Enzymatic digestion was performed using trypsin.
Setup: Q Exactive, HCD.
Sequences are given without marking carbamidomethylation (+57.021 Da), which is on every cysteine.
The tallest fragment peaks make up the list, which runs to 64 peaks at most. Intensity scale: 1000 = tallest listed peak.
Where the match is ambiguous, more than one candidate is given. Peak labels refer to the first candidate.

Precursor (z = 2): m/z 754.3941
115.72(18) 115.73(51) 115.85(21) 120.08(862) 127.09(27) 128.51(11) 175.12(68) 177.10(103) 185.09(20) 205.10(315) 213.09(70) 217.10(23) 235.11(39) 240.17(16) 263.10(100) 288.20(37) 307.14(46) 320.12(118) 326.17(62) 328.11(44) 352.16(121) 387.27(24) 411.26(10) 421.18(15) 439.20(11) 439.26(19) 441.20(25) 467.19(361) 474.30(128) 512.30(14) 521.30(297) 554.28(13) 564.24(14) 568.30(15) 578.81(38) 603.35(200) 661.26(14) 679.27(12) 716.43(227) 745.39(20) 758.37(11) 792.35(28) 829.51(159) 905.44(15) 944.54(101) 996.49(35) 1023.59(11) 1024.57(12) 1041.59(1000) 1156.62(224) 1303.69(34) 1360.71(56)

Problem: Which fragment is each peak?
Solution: y1 at 175.12 | y2 at 288.20 | y3 at 387.27 | y4 at 474.30 | y5 at 603.35 | y6 at 716.43 | y7 at 829.51 | y8 at 944.54 | y9 at 1041.59 | y9(2+) at 521.30 | y10 at 1156.62 | y10(2+) at 578.81 | y11 at 1303.69 | y12 at 1360.71 | b2 at 205.10 | b3 at 352.16 | b4 at 467.19 | b5 at 564.24 | b6 at 679.27 | b7 at 792.35 | b8 at 905.44 | y9-H2O at 1023.59 | y9-NH3 at 1024.57 | y9-H2O(2+) at 512.30 | b6-H2O at 661.26 | a2 at 177.10 | a4 at 439.20 | p-H2O(2+) at 745.39 | internal DP-CO at 185.09 | internal DP at 213.09 | internal FD-CO at 235.11 | internal FD at 263.10 | internal GFD at 320.12 | internal PDL at 326.17 | internal DPD at 328.11 | internal PDLL at 439.26 | internal DPDL at 441.20 | internal PDLLE at 568.30 | F immonium at 120.08

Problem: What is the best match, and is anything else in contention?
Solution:
#1 FGFDPDLLESVLR | 99%

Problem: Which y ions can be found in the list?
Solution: y1, y2, y3, y4, y5, y6, y7, y8, y9, y10, y11 and y12.

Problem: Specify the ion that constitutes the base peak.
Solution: Peak at m/z 1041.59, assigned y9: the last 9 residues (PDLLESVLR), charge 1+.